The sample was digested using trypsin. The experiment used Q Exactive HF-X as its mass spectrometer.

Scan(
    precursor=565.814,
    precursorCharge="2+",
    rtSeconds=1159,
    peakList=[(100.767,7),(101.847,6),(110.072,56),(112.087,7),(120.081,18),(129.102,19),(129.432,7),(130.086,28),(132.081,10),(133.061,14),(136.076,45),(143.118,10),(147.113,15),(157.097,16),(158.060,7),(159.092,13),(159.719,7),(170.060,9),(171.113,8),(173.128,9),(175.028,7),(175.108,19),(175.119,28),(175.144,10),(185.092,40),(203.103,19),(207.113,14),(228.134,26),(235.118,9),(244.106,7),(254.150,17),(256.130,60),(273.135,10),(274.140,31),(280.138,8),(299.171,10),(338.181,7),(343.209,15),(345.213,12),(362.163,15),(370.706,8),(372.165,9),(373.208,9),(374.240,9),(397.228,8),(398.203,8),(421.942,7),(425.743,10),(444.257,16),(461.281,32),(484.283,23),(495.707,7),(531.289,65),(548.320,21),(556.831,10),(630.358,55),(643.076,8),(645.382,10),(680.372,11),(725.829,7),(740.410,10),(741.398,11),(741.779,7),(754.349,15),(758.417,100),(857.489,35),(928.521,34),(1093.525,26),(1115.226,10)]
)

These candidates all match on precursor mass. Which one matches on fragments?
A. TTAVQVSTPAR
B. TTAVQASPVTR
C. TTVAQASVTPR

A
b and y ions matched in the spectrum: 11 for A, 8 for B and 6 for C.

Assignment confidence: 0.99
Labelled peaks: 112.087 (imm R-NH3), 143.118 (int AV-CO), 171.113 (int AV), 175.108 (a2), 175.119 (y1), 185.092 (b2-H2O), 203.103 (b2), 228.134 (int VQ), 256.130 (b3-H2O), 274.140 (b3), 299.171 (int AVQ), 343.209 (y3), 345.213 (a4), 370.706 (y7-H2O²⁺), 373.208 (b4), 444.257 (y4), 531.289 (y5), 630.358 (y6), 740.410 (y7-H2O), 758.417 (y7), 857.489 (y8), 928.521 (y9)